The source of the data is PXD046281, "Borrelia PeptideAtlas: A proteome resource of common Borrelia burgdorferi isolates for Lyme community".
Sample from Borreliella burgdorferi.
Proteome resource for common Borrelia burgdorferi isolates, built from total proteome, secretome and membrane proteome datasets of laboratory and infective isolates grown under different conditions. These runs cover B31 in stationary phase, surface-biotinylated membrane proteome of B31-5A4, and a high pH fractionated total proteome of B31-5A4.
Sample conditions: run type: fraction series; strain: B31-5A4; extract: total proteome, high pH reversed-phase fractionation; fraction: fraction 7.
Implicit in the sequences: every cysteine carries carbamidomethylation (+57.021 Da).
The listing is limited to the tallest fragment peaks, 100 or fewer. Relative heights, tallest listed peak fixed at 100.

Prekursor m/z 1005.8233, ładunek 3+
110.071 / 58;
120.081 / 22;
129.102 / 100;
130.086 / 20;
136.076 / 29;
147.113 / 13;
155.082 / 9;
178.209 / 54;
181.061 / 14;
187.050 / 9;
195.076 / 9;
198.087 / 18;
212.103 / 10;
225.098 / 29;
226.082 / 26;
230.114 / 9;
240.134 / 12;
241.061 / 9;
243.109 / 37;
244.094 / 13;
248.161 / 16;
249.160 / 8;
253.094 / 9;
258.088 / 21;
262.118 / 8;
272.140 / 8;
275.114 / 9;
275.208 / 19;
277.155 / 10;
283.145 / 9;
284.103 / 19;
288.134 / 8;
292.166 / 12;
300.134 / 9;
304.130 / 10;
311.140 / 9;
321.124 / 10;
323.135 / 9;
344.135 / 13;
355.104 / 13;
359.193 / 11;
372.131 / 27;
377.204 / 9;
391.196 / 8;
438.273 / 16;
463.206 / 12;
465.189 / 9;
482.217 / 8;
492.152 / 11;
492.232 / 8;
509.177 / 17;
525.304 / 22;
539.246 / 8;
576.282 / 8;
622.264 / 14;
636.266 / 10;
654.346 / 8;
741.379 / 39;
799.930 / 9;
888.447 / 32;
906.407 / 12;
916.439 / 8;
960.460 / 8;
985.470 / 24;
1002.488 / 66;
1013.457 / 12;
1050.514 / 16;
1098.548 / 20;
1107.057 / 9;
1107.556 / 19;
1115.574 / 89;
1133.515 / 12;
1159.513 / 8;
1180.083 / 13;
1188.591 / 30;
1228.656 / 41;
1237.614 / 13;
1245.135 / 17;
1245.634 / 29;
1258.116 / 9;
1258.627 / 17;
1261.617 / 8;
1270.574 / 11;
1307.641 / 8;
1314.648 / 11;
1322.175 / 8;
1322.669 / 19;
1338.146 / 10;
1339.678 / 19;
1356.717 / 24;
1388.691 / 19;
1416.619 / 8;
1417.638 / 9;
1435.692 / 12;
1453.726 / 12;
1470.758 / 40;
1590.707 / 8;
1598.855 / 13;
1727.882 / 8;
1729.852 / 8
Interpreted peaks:
y1 +K 147.113
y2 +K 275.208
y3 +Y 438.273
y4 +S 525.304
y5 +E 654.346
y6 +S 741.379
y7 +F 888.447
y8 +N 1002.488
y9 +L 1115.574
y10 +I 1228.656
y11 +Q 1356.717
y12 +N 1470.758
y13 +K 1598.855
y13^2+ 799.930
y14 +E 1727.882
y17^2+ +NEE 1050.514
y18^2+ +L 1107.057
y19^2+ +Y 1188.591
y20^2+ +I 1245.135
b2 +QN[+0.9840] 244.094
b11 1417.638
y1-H2O 129.102
y1-NH3 130.086
y8-NH3 985.470
y9-NH3 1098.548
y11-NH3 1339.678
y12-NH3 1453.726
y19-NH3^2+ 1180.083
y23-NH3^2+ 1435.692
b2-H2O 226.082
b3-H2O 323.135
b10-H2O 1270.574
int(NQ) 243.109
int(IY-CO) 249.160
int(NF) 262.118
int(IY) 277.155
int(YK) 292.166
int(YLN) 391.196
immonium F 120.081
immonium Y 136.076
y18^2+ isotope 1107.556
y20^2+ isotope 1245.634
First choice: QN[+0.9840]PWIYLNEEEKNQILNFSESYKK (confidence 0.55); else Q[+0.9840]NPWIYLNEEEKNQILNFSESYKK (confidence 0.25); else QNPWIYLNEEEKNQILNFSESYKK with an M+1 precursor (confidence 0.10)
Observed mass: 3014.448 Da